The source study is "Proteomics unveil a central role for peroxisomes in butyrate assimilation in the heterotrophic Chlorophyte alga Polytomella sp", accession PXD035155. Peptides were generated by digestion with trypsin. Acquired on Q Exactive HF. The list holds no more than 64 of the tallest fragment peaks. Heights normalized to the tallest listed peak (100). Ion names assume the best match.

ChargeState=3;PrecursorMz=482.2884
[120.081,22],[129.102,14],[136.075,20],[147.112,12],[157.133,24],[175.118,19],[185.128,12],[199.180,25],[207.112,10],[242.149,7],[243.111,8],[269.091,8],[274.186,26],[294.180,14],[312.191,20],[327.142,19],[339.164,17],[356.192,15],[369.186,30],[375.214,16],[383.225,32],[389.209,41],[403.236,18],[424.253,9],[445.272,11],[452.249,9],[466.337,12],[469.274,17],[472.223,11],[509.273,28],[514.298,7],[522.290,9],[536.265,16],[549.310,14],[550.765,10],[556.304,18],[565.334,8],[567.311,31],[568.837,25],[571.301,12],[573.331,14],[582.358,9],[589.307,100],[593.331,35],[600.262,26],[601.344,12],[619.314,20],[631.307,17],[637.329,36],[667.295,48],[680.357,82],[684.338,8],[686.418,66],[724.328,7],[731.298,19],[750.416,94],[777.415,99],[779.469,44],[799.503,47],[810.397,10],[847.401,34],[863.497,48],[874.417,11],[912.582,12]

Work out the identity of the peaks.
- 129.102: y1-H2O
- 147.112: y1
- 199.180: a2
- 356.192: int LQN
- 445.272: y4-CH4SO
- 452.249: b4-NH3
- 469.274: b4
- 509.273: y4
- 565.334: b5-NH3
- 573.331: y5-CH4SO
- 582.358: b5
- 619.314: y5-H2O
- 637.329: y5
- 686.418: y6-CH4SO
- 750.416: y6
- 799.503: y7-CH4SO
- 863.497: y7
- 912.582: y8-CH4SO

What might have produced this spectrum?
- LLQNLLIQSM(+15.99)KK - confident, 99%